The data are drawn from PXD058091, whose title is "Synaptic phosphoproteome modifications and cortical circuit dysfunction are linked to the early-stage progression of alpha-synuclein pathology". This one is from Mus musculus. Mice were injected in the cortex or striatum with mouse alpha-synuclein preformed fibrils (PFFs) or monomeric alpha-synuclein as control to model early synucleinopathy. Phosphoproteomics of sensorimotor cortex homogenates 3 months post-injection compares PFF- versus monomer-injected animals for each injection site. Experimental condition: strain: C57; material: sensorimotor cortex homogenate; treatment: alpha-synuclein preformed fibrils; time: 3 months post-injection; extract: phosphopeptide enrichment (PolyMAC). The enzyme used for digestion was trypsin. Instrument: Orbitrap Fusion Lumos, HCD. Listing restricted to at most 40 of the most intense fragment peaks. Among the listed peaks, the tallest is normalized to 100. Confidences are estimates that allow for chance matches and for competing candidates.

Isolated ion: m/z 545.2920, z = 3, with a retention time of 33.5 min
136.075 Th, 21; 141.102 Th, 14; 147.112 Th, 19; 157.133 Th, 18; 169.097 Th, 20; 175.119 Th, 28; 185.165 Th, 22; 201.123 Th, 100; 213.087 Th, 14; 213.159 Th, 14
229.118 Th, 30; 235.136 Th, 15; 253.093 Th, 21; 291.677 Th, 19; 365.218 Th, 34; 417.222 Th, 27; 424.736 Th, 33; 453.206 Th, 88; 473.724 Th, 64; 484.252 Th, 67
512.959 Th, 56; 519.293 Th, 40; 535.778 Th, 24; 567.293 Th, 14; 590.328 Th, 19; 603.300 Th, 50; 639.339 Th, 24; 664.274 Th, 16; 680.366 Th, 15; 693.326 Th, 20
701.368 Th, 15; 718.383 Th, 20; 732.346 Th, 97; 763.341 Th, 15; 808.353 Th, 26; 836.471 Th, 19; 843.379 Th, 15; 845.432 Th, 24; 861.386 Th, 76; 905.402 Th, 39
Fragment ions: 147.112: y1+; 365.218: y3+; 519.293: y5+; 590.328: y6+; 701.368: y7-NH3+; 718.383: y7+; 732.346: b8+; 845.432: b9+
Matches:
  KTTAASGDLAQAPGAFK	0.90
Modified residues: none | Share of listed intensity explained: 21% | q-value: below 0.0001